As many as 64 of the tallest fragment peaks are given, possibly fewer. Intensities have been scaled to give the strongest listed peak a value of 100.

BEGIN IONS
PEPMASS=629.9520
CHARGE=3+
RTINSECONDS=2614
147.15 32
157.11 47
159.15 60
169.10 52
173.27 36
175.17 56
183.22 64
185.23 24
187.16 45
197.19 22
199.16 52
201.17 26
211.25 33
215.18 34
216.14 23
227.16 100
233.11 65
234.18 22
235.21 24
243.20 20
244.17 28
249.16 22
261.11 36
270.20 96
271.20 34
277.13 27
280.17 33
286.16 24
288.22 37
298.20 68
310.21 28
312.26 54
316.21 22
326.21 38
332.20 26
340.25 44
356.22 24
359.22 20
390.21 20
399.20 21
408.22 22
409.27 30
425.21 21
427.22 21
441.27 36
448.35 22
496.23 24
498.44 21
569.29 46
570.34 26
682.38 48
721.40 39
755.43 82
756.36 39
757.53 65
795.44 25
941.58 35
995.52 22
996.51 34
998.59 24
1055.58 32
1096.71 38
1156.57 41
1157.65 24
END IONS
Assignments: 175.17 is y1; 312.26 is y2; 441.27 is y3; 569.29 is y4; 755.43 is y5; 941.58 is y6; 1055.58 is y7; 1156.57 is y8; 316.21 is b2; 310.21 is b5^2; 157.11 is y1-H2O; 298.20 is b2-H2O; 427.22 is b3-H2O; 408.22 is b7-H2O^2; 288.22 is a2; 159.15 is Imm-W; 756.36 is y5 M+1; 1157.65 is y8 M+1
Top candidate: EWESSITNWWQEHR, 99%
Calculated monoisotopic mass: 1886.8336 Da
Share of listed intensity explained: 32%
Cleavages seen: 10 of 13
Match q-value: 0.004
Neutral mass: 1886.834 Da
Peptide ends: one end was not made by the enzyme

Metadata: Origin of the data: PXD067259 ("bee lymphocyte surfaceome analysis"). Derived from Apis mellifera. Conditions of this sample: material: hemocytes; extract: cell-surface tryptic shaving peptides. Enzyme: trypsin. The instrument was Orbitrap Exploris 240, and the fragmentation method was HCD. MS2 resolution: low (0.5 m/z tolerance).